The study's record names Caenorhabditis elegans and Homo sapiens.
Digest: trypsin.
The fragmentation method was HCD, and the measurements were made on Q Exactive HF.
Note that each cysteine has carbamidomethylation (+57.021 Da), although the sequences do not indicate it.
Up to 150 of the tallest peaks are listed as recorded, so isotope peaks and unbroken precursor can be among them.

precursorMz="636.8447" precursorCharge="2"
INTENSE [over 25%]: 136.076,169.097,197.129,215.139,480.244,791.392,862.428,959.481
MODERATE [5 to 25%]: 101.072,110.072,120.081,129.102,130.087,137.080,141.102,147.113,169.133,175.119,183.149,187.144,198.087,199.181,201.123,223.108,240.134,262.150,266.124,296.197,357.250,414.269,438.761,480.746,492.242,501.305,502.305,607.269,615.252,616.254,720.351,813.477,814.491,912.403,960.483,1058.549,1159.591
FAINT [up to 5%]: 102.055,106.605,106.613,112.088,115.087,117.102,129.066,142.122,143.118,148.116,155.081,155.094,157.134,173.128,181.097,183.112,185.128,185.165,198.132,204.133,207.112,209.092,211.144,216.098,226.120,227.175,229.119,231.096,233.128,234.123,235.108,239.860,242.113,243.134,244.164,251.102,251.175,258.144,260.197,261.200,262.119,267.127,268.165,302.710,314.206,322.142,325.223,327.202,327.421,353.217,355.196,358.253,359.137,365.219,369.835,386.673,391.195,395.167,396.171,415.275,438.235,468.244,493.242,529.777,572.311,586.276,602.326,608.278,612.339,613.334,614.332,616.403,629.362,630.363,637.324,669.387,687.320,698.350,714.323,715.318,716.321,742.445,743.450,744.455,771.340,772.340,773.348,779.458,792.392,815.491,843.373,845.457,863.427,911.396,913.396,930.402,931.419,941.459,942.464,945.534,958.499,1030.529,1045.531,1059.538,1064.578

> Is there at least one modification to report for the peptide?
No reportable modification.

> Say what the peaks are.
* 102.055 = imm(E)
* 112.088 = imm(R-17)
* 141.102 = internal-PA-28
* 157.134 = internal-AL-28
* 169.097 = internal-PA
* 173.128 = internal-TV-28
* 175.119 = y1
* 183.112 = internal-TV-18
* 185.128 = internal-AL
* 187.144 = a2
* 197.129 = b2-18
* 198.132 = b2-18 M+1
* 201.123 = internal-TV
* 215.139 = b2
* 229.119 = internal-LD
* 231.096 = internal-TE
* 240.134 = internal-PAA
* 262.150 = y2
* 268.165 = internal-VPA
* 296.197 = b3-18
* 314.206 = b3
* 353.217 = internal-PAAL
* 391.195 = y3
* 468.244 = internal-PAALD
* 480.244 = y9^2
* 480.746 = y9^2 M+1
* 492.242 = y4
* 493.242 = y4 M+1
* 529.777 = y10^2
* 607.269 = y5
* 720.351 = y6
* 791.392 = y7
* 792.392 = y7 M+1
* 862.428 = y8
* 863.427 = y8 M+1
* 959.481 = y9
* 960.483 = y9 M+1
* 1058.549 = y10
* 1159.591 = y11

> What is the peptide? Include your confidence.
ITVPAALDTESR
Match confidence: very high

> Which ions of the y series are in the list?
y1, y2, y3, y4, y5, y6, y7, y8, y9, y10 and y11.

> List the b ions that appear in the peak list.
b2 and b3.